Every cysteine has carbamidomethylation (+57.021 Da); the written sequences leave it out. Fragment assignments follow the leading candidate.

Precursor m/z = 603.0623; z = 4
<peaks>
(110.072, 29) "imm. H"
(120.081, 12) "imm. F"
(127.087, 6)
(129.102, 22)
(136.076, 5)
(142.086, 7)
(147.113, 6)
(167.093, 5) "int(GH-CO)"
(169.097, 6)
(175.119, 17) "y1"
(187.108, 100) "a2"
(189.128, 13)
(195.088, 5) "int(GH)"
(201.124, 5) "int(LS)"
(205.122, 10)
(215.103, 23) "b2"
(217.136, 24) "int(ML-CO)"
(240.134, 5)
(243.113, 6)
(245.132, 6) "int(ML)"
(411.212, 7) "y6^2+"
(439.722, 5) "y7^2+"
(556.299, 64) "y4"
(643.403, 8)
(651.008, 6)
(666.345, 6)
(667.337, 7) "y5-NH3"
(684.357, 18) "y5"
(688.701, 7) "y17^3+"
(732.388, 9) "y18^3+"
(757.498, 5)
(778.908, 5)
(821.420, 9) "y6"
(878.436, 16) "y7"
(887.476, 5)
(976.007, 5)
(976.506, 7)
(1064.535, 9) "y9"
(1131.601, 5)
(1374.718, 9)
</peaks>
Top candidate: DVMLENFRNLLSVGHQPFHR
How sure: 0.90
Other candidates: n/a
Modified residues: none | Calculated monoisotopic mass: 2408.2172 Da | Precursor error: +1.2 ppm | Matched intensity: 72% | Backbone bonds with an ion: 8 of 19 | Order not fixed by the main ion series: D1-V2, L4-L11, S12-V13, P17-H19

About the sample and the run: The sample: run type: standard. The spectra were recorded with HCD fragmentation. Source: synthetic peptides.